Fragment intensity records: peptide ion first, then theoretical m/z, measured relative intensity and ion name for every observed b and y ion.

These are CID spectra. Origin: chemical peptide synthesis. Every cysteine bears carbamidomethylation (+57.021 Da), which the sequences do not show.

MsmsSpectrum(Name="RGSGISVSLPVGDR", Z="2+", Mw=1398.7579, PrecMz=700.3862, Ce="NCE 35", MZ=[214.130,290.146,301.162,329.188,347.167,358.183,372.704,429.246,446.236,465.256,471.267,477.772,527.306,543.289,555.817,558.299,613.330,622.336,656.373,657.368,743.405,744.400,842.473,857.484,929.505,954.537,1042.589,1053.605,1099.611,1110.627,1186.643,1225.654,1243.664], y=[1,1,1,1,3,2,1,1,2,1,4,1,4,19,1,5,1,2,8,10,12,15,8,58,14,1,4,20,4,5,6,100,28], label=["b2","y2","b3","b7^2+","y3","b4","b8^2+","b9^2+","y4","y9^2+","b5","b10^2+","b11^2+","y5","b12^2+","b6","b13^2+","y13^2+","y6","b7","y7","b8","y8","b9","y9","b10","y10","b11","y11","b12","y12","b13","y13"])

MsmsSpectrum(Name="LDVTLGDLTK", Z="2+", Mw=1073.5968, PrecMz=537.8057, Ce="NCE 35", MZ=[229.118,248.160,267.150,323.692,328.187,361.245,374.216,423.750,429.234,476.271,481.264,533.293,542.318,599.340,646.377,714.367,747.425,827.451,846.493,928.499,961.520], y=[27,9,1,1,20,30,1,15,26,11,1,6,11,4,62,4,100,5,87,6,11], label=["b2","y2","y5^2+","y6^2+","b3","y3","y7^2+","y8^2+","b4","y4","y9^2+","y5","b5","b6","y6","b7","y7","b8","y8","b9","y9"])

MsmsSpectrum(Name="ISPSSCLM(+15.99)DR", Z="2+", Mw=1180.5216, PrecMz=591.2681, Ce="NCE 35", MZ=[175.119,201.123,290.146,298.176,385.208,399.168,437.181,442.684,472.240,491.210,534.726,550.265,632.271,710.296,745.355,797.328,884.360,892.390,981.413,1007.417,1068.445], y=[1,1,1,1,1,1,1,1,1,100,6,1,1,1,1,2,1,1,5,1,1], label=["y1","b2","y2","b3","b4","y6^2+","y3","y7^2+","b5","y8^2+","y9^2+","y4","b6","y5","b7","y6","y7","b8","y8","b9","y9"])

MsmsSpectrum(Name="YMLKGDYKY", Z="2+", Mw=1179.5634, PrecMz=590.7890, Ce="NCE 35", MZ=[182.081,294.637,295.111,297.159,310.176,323.148,354.673,387.195,408.195,436.205,443.737,473.239,500.252,509.257,536.290,593.312,645.288,708.339,773.383,871.402,886.467,999.497,1017.507], y=[4,1,24,1,8,1,1,1,8,2,8,67,40,25,3,1,18,100,16,33,32,15,3], label=["y1","y4^2+","b2","b5^2+","y2","y5^2+","b6^2+","y6^2+","b3","b7^2+","y7^2+","y3","b8^2+","y8^2+","b4","b5","y5","b6","y6","b7","y7","b8","y8"])

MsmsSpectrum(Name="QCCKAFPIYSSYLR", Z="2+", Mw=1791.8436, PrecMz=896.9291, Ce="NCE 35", MZ=[288.203,289.096,449.127,451.243,451.266,499.769,503.236,538.298,573.303,577.222,584.768,625.330,628.284,648.259,671.800,672.869,752.884,753.331,788.394,795.328,809.873,832.900,892.380,901.478,998.531,1005.464,1145.599,1168.528,1216.636,1255.560,1342.592,1344.731,1504.762,1505.655,1618.739], y=[1,3,3,1,1,1,1,3,1,2,1,10,1,2,1,3,8,8,13,12,1,4,1,1,100,2,45,2,34,1,1,6,5,4,1], label=["y2","b2","b3","y7^2+","y3","y8^2+","b8^2+","y4","y9^2+","b4","b9^2+","y5","b10^2+","b5","b11^2+","y11^2+","y12^2+","b12^2+","y6","b6","b13^2+","y13^2+","b7","y7","y8","b8","y9","b9","y10","b10","b11","y11","y12","b12","b13"])

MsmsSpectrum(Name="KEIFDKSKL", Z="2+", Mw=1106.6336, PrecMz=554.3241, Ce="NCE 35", MZ=[238.166,258.145,260.197,317.166,347.229,369.213,371.229,381.213,424.729,425.755,475.324,488.777,490.277,518.297,590.351,633.324,737.419,761.419,848.451,850.503,976.546,979.546], y=[1,5,5,1,6,1,7,1,2,1,24,100,6,6,8,24,20,14,12,28,1,28], label=["y4^2+","b2","y2","b5^2+","y3","y6^2+","b3","b6^2+","b7^2+","y7^2+","y4","b8^2+","y8^2+","b4","y5","b5","y6","b6","b7","y7","b8","y8"])

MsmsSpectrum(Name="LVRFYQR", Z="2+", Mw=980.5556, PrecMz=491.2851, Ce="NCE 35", MZ=[175.119,213.160,303.178,307.158,340.200,369.261,385.209,404.229,434.743,466.241,516.329,613.309,679.393,769.410,807.451,868.479], y=[35,13,8,1,1,30,15,3,16,21,7,79,32,3,100,2], label=["y1","b2","y2","y4^2+","b5^2+","b3","y5^2+","b6^2+","y6^2+","y3","b4","y4","b5","y5","b6","y6"])